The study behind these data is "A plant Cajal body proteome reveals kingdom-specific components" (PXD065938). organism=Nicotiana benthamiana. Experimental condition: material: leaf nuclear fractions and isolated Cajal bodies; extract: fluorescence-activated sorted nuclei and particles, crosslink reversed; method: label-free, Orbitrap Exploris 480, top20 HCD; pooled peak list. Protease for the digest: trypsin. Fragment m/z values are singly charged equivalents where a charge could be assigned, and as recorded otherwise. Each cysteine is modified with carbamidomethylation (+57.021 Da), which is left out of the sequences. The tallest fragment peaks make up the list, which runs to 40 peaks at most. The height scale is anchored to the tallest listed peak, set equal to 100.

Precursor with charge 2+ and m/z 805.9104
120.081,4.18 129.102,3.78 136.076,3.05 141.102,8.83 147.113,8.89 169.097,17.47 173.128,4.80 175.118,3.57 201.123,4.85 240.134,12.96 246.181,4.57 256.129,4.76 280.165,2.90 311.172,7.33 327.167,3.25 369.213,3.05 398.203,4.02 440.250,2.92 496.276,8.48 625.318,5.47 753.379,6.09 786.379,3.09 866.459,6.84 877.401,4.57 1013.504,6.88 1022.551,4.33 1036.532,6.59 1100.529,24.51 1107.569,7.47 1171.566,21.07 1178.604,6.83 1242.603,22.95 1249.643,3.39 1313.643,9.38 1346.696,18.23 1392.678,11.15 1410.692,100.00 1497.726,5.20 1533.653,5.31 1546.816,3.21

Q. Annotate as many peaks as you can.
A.
- y1, 147.113
- y2, 246.181
- y4, 496.276
- y5, 625.318
- y6, 753.379
- y7, 866.459
- y8, 1013.504
- y9, 1100.529
- y10, 1171.566
- y11, 1242.603
- y12, 1313.643
- y13, 1410.692
- y14, 1497.726
- b2, 201.123
- b4, 369.213
- b5, 440.250
- y1-H2O, 129.102
- y9-CH4SO, 1036.532
- y10-CH4SO, 1107.569
- y11-CH4SO, 1178.604
- y12-CH4SO, 1249.643
- y13-CH4SO, 1346.696
- y13-H2O, 1392.678
- b3-H2O, 280.165
- a2, 173.128
- int PA-CO, 141.102
- int PA, 169.097
- int PAA, 240.134
- int SPA, 256.129
- int PAAA, 311.172
- int SPAA, 327.167
- int PAAAS, 398.203
- imm Y, 136.076

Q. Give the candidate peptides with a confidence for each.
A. LSPAAASM(ox)LQESYVK
Probability correct: 99%

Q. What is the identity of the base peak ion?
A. mz=1410.692; ion=y13; description=the last 13 residues (PAAASMLQESYVK), charge 1+

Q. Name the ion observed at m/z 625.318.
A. The ion y5 gives the peak at m/z 625.318; it corresponds to the last 5 residues (ESYVK), charge 1+.

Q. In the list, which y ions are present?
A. y1, y2, y4, y5, y6, y7, y8, y9, y10, y11, y12, y13 and y14.

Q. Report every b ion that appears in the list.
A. b2, b4 and b5.